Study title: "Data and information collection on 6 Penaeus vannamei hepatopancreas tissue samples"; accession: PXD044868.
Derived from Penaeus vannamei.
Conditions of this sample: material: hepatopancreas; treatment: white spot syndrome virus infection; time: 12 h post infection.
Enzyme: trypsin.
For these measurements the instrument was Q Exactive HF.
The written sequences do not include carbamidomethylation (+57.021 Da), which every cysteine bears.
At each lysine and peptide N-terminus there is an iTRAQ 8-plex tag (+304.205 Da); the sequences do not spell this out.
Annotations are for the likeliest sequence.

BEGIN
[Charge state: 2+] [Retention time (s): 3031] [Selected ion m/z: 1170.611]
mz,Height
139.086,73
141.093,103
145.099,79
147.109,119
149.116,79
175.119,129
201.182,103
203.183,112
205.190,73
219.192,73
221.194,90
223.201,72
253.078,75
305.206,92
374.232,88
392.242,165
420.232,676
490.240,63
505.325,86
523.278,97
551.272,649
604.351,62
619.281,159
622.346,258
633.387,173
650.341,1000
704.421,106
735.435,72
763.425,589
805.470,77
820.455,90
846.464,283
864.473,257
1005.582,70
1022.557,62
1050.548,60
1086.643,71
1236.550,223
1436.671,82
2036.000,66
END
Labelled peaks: y1 175.12, b1 392.24, y3 490.24, b2 505.33, y4 619.28, b3 633.39, b4 704.42, b5 805.47, b7 1005.58, b8-H2O 1086.64, y9 1236.55, y11 1436.67
Match: SLQATVTVPLYEDEWER
Certainty: confident
Formula: C98[13C]7H162N25[15N]O34
Theoretical neutral mass: 2339.1952 Da
Bond coverage: 11 of 16
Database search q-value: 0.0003
Protein: Putative basement membrane-specific heparan sulfate proteoglycan core protein isoform X11 (C7M84_005268, A0A3R7SUV3)
Species: Penaeus vannamei